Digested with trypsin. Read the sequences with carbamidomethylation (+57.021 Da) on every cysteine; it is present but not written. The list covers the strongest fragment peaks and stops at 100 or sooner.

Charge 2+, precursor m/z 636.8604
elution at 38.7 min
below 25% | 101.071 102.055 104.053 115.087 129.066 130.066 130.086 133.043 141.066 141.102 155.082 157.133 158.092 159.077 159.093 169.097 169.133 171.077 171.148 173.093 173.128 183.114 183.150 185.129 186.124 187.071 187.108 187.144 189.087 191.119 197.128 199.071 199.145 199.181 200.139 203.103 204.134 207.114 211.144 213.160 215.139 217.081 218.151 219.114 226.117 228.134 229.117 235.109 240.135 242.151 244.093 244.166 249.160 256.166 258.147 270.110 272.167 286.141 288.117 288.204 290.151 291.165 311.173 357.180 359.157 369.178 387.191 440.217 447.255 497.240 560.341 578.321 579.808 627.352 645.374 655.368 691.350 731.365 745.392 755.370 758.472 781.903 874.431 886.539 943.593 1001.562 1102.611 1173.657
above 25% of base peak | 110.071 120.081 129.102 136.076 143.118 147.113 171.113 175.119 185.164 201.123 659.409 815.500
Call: VATDAGVVLGVSGK
Chance of being right: 0.99
Monoisotopic mass: 1271.7085 Da
Bond coverage: 12 of 13
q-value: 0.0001
Measured neutral mass: 1271.706 Da
Residues whose order the peaks leave open: G10-V11
Annotation: 129.10 y1-H2O; 130.09 y1-NH3; 143.12 a2; 147.11 y1; 171.11 b2; 186.12 y2-H2O; 187.11 y2-NH3; 204.13 y2; 228.13 internal AGV; 244.09 internal DAG; 244.17 a3; 256.17 internal GVV; 270.11 internal ATD-H2O; 288.12 internal ATD; 291.17 y3; 359.16 internal ATDA; 369.18 b4-H2O; 387.19 b4; 440.22 b5-H2O; 447.26 y5; 497.24 b6-H2O; 560.34 y6; 578.32 y13-H2O++; 659.41 y7; 758.47 y8; 815.50 y9; 886.54 y10; 1001.56 y11; 1102.61 y12; 1173.66 y13